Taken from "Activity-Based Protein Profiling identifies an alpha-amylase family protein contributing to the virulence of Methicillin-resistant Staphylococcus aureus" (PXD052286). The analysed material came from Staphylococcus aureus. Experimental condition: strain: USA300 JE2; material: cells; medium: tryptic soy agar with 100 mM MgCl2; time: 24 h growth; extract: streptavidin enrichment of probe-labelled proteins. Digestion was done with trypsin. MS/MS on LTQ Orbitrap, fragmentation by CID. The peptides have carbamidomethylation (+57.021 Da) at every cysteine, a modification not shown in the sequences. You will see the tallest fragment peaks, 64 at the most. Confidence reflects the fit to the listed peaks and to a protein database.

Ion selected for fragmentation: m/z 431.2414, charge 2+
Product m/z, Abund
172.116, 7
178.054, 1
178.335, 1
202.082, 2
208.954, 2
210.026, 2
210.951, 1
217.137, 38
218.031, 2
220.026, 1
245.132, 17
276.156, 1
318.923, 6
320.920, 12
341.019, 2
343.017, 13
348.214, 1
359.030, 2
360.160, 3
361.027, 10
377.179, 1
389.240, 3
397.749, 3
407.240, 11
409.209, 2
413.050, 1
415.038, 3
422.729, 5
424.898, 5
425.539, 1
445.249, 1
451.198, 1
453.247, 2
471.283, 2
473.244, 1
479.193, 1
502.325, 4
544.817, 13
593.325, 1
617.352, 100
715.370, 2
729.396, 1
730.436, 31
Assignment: MIDIIEK
Match probability: 0.99
Other contenders: none
Modifications: none
Elemental formula: C38H68N8O12S
Calculated mass: 860.4677 Da
Mass error: +0.6 ppm
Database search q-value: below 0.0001
Protein: Pyrimidine-nucleoside phosphorylase (pdp, Q99SC3)
Location: 3-9
Protein's organism: Staphylococcus aureus
Annotated peaks: 276.16 is y2+ +EK, 389.24 is y3+ +I, 502.33 is y4+ +I, 617.35 is y5+ +D, 730.44 is y6+ +I, 245.13 is b2+ +MI, 360.16 is b3+ +D, 473.24 is b4+ +I, 715.37 is b6+ +IE, 217.14 is a2+, 445.25 is a4+, 422.73 is prec-NH3++